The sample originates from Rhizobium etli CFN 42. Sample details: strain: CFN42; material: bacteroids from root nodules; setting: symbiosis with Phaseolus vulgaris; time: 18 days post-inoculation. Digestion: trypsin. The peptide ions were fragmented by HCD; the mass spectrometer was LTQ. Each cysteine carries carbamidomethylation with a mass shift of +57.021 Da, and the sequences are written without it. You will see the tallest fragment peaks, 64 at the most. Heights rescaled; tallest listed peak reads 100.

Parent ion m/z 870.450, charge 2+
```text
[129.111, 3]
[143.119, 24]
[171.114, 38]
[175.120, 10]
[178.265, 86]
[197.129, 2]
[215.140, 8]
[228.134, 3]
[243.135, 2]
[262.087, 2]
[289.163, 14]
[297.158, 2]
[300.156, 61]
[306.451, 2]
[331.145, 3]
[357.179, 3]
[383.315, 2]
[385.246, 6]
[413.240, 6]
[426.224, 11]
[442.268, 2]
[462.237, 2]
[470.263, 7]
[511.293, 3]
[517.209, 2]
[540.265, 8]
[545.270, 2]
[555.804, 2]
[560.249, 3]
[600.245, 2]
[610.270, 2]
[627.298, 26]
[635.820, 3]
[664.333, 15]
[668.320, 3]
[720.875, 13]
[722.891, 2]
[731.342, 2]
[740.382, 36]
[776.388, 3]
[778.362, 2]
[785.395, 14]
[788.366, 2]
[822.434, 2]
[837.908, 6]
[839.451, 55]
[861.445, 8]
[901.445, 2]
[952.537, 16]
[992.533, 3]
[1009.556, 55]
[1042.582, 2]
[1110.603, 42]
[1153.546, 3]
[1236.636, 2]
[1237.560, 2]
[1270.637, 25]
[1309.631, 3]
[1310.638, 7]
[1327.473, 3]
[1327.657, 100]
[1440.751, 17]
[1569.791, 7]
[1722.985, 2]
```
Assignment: AVEIGCTGIVLSNHGGR - 99%
Elemental formula: C72H122N24O24S
Theoretical neutral mass: 1738.8785 Da
Bond coverage: 14 of 16
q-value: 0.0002
Source protein: L-lactate dehydrogenase (Cytochrome) protein (lldD1, Q2KD39)
Precursor neutral mass: 1738.885 Da
Marked peaks:
143.119 → a2
171.114 → b2
175.120 → y1
215.140 → internal-EI-CO
243.135 → internal-EI
262.087 → internal-CT
289.163 → y3
300.156 → b3
331.145 → internal-IGC
385.246 → a4
413.240 → b4
426.224 → y4
442.268 → a5
470.263 → b5
540.265 → y5
555.804 → y11++
610.270 → y6-NH3
627.298 → y6
635.820 → y12++
664.333 → y13++
720.875 → y14++
731.342 → b7
740.382 → y7
776.388 → y15-H2O++
785.395 → y15++
788.366 → b8
839.451 → y8
861.445 → precursor-H2O++
901.445 → b9
952.537 → y9
992.533 → y10-NH3
1009.556 → y10
1110.603 → y11
1270.637 → y12
1310.638 → y13-NH3
1327.657 → y13
1440.751 → y14
1569.791 → y15